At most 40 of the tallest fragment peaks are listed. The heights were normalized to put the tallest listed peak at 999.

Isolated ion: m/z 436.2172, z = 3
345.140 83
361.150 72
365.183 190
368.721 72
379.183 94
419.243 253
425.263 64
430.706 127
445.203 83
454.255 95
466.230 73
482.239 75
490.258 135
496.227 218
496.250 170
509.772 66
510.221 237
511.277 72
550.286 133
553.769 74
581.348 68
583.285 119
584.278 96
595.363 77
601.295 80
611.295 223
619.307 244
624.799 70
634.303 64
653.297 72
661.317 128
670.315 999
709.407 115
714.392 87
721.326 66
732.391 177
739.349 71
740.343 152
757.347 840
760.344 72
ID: [Carbamidomethyl]-RREEEMMIR (confidence 35%)
Neutral mass: 1305.630 Da
Assigned peaks:
419.243: y3
550.286: y4
757.347: b5
379.183: b5++
510.221: b7++
661.317: y5-H2O
482.239: b3-NH3
611.295: b4-NH3
739.349: b5-H2O
740.343: b5-NH3

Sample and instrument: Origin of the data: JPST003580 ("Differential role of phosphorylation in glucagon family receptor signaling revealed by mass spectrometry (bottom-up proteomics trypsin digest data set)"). Species of origin: Homo sapiens. Experimental condition: strain: FreeStyle 293-F; material: cells; treatment: biotinylated GCGR agonist; dose: 1 µM; time: 10 min. Cleavage enzyme: trypsin.